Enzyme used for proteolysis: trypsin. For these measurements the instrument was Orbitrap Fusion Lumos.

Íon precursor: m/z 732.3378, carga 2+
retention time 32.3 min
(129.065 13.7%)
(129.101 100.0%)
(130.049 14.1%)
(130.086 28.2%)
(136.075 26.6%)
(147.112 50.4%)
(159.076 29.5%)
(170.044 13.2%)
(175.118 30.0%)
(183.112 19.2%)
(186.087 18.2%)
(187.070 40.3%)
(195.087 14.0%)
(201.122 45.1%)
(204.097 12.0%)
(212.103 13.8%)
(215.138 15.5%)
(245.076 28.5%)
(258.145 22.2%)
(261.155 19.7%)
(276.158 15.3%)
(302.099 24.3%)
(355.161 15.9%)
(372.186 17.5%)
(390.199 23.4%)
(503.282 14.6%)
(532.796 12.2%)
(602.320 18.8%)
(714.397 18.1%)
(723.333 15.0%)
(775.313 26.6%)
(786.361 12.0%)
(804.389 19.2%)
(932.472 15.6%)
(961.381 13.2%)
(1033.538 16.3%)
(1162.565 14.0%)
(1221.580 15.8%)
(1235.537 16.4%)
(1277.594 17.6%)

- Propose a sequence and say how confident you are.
  DADETKN[Deamidated]WINEK
Match probability: 0.98

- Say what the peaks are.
  y1-H2O+ 129.101 | y1-NH3+ 130.086 | y1+ 147.112 | a2+ 159.076 | b2+ 187.070 | internal-DE 245.076 | y2-H2O+ 258.145 | y2+ 276.158 | b3+ 302.099 | y3-H2O+ 372.186 | y3+ 390.199 | y4+ 503.282 | parent-H2O++ 723.333 | b7+ 775.313 | y6+ 804.389 | y7+ 932.472 | b8+ 961.381 | y8+ 1033.538 | y9+ 1162.565 | y10+ 1277.594